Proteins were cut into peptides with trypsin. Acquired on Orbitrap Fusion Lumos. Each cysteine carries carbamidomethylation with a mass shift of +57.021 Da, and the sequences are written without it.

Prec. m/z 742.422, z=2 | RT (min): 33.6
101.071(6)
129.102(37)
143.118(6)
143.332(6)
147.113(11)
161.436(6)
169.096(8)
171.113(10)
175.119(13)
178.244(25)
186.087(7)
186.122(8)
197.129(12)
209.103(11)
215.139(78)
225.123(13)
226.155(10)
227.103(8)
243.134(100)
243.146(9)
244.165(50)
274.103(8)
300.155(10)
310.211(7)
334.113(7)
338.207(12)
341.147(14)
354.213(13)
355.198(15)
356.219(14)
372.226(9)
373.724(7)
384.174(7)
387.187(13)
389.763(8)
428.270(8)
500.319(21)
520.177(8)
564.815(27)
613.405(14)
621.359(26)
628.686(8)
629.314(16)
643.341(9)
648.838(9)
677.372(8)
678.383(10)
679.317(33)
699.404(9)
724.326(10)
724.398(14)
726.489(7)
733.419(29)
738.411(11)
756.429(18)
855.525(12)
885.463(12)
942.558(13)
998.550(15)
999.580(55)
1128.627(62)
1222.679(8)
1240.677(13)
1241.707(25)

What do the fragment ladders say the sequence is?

From precursor m/z 742.422 and charge 2+, the neutral mass comes to 1482.829 Da.

In the y series, reading runs from the C-terminus and begins at water plus a proton (19.018):
y1 147.113: +128.095 = K
y2 244.165: +97.052 = P
y3 372.226: +128.061 = Q
y4 500.319: +128.093 = K
y5 613.405: +113.086 = L/I
y6 726.489: +113.084 = L/I
y7 855.525: +129.036 = E
y8 942.558: +87.033 = S
y9 999.580: +57.022 = G
y10 1128.627: +129.047 = E
y11 1241.707: +113.080 = L/I
Last y ion to MH+: 242.13 = a mass that would fit E + L/I, or K + N

b ions read from the N-terminal end; the starting point is a proton (1.007):
b2 243.134: +242.127 = a mass that would fit E + L/I, or K + N
b3 356.219: +113.085 = L/I
b? 629.314: +273.095 = a mass that would fit C(+57.02) + L/I, or S + W
b? 1240.677: +611.363 = residues left unassigned
How far from the last b ion to MH+ minus water? 225.15 = a mass that would fit K + P

What the steps support is (242.127 Da)LEGSELLKQPK; they leave the rest open. Any L could be I.

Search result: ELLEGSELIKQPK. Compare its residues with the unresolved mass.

242.127 Da is EL, whose residues add up to 242.127.
The whole peptide comes to 1482.829 Da, against 1482.829 measured.

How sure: 99%
Explained peaks: 101.07 [imm Q] | 129.10 [y(1)-H2O] | 147.11 [y(1)] | 215.14 [a(2)] | 225.12 [b(2)-H2O] | 226.16 [y(2)-H2O] | 243.13 [b(2)] | 244.17 [y(2)] | 274.10 [int. EGS] | 300.16 [int. LEG] | 338.21 [b(3)-H2O] | 354.21 [y(3)-H2O] | 355.20 [y(3)-NH3] | 356.22 [b(3)] | 372.23 [y(3)] | 387.19 [int. LEGS] | 428.27 [y(7)^2] | 500.32 [y(4)] | 564.82 [y(10)^2] | 613.41 [y(5)] | 621.36 [y(11)^2] | 629.31 [b(6)] | 726.49 [y(6)] | 733.42 [precursor-H2O^2] | 855.53 [y(7)] | 942.56 [y(8)] | 999.58 [y(9)] | 1128.63 [y(10)] | 1222.68 [b(11)-H2O] | 1240.68 [b(11)] | 1241.71 [y(11)]